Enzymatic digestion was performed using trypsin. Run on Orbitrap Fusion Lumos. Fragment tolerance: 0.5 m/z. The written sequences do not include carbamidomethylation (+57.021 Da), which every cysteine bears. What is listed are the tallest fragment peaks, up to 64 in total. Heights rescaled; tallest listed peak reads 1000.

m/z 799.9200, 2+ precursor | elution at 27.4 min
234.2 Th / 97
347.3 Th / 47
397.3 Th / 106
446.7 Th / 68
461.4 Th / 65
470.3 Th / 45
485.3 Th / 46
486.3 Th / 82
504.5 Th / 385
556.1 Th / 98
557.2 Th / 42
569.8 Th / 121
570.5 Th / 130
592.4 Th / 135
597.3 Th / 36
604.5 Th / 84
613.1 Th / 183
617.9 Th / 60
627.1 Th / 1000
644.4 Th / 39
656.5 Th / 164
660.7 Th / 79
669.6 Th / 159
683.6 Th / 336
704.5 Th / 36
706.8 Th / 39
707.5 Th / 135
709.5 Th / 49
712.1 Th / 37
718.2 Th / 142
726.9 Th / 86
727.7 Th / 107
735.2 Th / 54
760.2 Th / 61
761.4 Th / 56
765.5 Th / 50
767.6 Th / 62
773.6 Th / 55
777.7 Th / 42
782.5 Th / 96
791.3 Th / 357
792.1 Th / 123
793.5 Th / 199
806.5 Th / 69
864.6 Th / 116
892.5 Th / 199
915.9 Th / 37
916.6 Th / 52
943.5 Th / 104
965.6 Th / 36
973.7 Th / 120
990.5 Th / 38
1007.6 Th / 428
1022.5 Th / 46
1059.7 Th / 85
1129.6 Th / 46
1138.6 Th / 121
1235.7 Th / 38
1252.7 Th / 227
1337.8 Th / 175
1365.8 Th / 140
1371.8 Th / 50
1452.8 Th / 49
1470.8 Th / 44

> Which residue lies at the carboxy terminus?
Lysine, K.

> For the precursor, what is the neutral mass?
From (m/z − 1.00728) × 2 we get 1597.825 Da.

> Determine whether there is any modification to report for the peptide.
No reportable modification.

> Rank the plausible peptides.
ARLESVHVDMNISK, secure

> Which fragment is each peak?
234.2 y2 +SK; 347.3 y3 +I; 461.4 y4 +N; 592.4 y5 +M; 707.5 y6 +D; 806.5 y7 +V; 943.5 y8 +H; 1129.6 y10 +SV; 1371.8 y12 +LE; 470.3 b4; 656.5 b6 +SV; 793.5 b7 +H; 397.3 b7++; 892.5 b8 +V; 1007.6 b9 +D; 504.5 b9++; 1138.6 b10 +M; 569.8 b10++; 1252.7 b11 +N; 627.1 b11++; 1365.8 b12 +I; 683.6 b12++; 1452.8 b13 +S; 726.9 b13++; 990.5 b9-NH3; 1235.7 b11-NH3; 765.5 a7; 864.6 a8; 1337.8 a12; 791.3 precursor-H2O++